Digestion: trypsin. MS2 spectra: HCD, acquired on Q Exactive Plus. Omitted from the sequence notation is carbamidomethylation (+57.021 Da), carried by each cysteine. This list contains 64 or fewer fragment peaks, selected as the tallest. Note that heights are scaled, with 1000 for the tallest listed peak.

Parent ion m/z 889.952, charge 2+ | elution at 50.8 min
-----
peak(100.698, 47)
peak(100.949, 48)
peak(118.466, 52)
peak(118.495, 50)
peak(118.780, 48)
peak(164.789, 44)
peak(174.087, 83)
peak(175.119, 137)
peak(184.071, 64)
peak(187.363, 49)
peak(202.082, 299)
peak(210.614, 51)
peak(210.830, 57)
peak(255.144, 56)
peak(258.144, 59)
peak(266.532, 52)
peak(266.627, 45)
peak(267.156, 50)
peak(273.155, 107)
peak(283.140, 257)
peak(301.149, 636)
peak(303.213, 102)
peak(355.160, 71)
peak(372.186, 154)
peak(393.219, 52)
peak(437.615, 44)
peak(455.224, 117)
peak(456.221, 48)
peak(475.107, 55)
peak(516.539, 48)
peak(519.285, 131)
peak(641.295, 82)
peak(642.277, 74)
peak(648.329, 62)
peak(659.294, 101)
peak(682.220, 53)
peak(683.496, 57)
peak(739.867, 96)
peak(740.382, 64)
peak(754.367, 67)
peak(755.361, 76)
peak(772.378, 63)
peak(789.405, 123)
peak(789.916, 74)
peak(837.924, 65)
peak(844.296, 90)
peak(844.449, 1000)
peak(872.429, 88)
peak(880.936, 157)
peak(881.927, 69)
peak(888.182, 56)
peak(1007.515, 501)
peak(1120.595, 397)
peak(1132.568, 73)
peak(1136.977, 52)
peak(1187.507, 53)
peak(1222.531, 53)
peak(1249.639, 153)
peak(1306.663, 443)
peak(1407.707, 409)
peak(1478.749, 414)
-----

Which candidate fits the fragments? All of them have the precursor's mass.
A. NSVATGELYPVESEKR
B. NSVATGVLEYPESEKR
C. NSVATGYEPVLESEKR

Option: A; peptide: NSVATGELYPVESEKR.

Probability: 99%
Fragment ions:
844.45  y7
301.15  b3
1007.52  y8
1306.66  y11
1478.75  y13
1407.71  y12
1120.60  y9
202.08  b2
283.14  b3-H2O
880.94  precursor-H2O++
372.19  b4
1249.64  y10
175.12  y1
519.29  y4
789.41  y14++
455.22  b5-H2O
273.16  a3
303.21  y2
659.29  b7
739.87  y13++
174.09  a2
641.30  b7-H2O
755.36  b8-NH3
642.28  b7-NH3
355.16  b4-NH3
754.37  b8-H2O
184.07  b2-H2O
772.38  b8
648.33  y5
258.14  internal EK